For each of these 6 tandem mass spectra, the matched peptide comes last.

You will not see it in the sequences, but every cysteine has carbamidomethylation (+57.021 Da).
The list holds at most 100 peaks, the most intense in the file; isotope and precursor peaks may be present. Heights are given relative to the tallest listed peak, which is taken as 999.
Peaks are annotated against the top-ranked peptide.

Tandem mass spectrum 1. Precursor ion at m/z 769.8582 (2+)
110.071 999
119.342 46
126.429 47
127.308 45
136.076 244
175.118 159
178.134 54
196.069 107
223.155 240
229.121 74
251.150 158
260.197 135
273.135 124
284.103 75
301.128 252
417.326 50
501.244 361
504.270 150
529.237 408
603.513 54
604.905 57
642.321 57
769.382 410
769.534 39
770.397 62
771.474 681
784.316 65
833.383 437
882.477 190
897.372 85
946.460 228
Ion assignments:
110.071 immonium H
136.076 immonium Y
175.118 y1
229.121 b2
501.244 a4
529.237 b4
642.321 b5
Candidate: LDYHISVQNM[Oxidation]M[Oxidation]R (probable, 90%)

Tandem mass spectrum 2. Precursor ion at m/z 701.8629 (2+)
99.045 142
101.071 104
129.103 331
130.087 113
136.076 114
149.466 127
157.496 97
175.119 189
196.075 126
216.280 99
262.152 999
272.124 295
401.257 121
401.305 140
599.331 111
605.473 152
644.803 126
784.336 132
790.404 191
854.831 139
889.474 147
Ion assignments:
175.119 y1
262.152 y2
272.124 b3
790.404 y8
889.474 y9
Candidate: DGVELVVASVGDSR (probable, 90%)

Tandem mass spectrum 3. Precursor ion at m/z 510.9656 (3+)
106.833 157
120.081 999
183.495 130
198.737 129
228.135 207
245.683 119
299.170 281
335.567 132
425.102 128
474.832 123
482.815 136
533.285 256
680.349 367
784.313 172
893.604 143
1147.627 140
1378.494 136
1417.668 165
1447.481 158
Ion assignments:
120.081 immonium F
228.135 b2
299.170 b3
533.285 y5
680.349 y6
Candidate: VQAILVNIFGGIMR (probable, 90%)

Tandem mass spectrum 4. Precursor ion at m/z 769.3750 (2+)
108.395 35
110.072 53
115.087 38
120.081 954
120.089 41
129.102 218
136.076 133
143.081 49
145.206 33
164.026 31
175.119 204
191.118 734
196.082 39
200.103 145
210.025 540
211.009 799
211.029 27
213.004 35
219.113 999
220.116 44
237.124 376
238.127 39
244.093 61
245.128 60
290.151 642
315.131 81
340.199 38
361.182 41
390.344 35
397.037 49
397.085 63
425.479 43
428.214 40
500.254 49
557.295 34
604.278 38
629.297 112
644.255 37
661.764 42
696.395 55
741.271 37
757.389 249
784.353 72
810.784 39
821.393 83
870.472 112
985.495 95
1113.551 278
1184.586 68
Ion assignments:
115.087 int AA-CO
120.081 immonium F
143.081 int AA
175.119 y1
191.118 a2
200.103 int AAG
219.113 b2
220.116 b2 13C
244.093 int GAD
290.151 b3
315.131 int AGAD
604.278 b7
629.297 y5-CH4SO
821.393 y6
Candidate: AFAAGADIKEM[Oxidation]QNR (probable, 90%)

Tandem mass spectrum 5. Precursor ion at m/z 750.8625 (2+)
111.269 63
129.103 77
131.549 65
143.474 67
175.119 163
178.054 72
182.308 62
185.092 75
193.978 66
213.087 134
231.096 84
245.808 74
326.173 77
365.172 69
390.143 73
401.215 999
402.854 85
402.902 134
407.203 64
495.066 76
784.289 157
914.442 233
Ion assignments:
175.119 y1
185.092 int PS
213.087 b2-H2O
231.096 b2
326.173 b3-H2O
401.215 y3
914.442 y8
Candidate: ETLDQPSLTDPER (probable, 90%)

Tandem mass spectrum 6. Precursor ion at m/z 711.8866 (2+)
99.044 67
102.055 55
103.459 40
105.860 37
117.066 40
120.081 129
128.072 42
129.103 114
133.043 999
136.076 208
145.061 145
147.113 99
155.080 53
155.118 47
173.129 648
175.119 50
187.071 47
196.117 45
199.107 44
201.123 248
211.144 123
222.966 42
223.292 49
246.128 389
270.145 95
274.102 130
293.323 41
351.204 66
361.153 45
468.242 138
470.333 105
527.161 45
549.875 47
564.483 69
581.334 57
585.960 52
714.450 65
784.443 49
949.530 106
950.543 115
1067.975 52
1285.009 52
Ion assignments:
129.103 y1-H2O
133.043 immonium C(cam)
136.076 immonium Y
147.113 y1
173.129 a2
201.123 b2
361.153 b3
468.242 y4
581.334 y5
949.530 y9
Candidate: SLCLGPTLIYSAK (secure, 99%)

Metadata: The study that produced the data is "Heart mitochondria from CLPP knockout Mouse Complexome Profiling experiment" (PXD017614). Species: Mus musculus. The proteins underwent trypsin digestion. Instrument used: Q Exactive. These are deconvoluted peaks, so an ion of higher charge, the precursor included, can appear at its 1+ m/z.